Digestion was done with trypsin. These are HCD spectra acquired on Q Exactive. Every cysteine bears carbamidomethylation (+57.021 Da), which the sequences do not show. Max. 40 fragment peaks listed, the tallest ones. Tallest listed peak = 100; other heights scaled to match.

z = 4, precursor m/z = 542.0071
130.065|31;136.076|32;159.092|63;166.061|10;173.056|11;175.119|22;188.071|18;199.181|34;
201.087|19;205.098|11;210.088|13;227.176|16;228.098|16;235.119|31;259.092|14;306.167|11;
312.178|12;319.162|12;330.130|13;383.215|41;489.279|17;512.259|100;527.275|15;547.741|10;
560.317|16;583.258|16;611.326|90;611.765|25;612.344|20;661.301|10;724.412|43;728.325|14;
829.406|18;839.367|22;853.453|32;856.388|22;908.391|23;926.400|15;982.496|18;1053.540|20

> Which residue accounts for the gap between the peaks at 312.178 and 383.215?
The two peaks differ by 71.037; this matches alanine (A), residue mass 71.037.

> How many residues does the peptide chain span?
Residues: 19.

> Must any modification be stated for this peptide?
No, none to report.

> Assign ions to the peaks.
175.119,y1+
312.178,y2+
383.215,y3+
512.259,y4+
611.326,y5+
306.167,y5++
724.412,y6+
853.453,y7+
982.496,y8+
1053.540,y9+
527.275,y9++
829.406,y14++
173.056,b2+
926.400,b9+
908.391,b9-H2O+
547.741,b10-H2O++
583.258,b11-H2O++
201.087,int AE
235.119,int PH
259.092,int EE
330.130,int AEE
136.076,imm(Y)
159.092,imm(W)

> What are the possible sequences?
1. DGTPHPTGYWAEELVEAHR	0.99

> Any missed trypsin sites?
None present.

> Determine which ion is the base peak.
m/z 512.259 is due to y4+, that is, the last 4 residues (EAHR), charge 1+.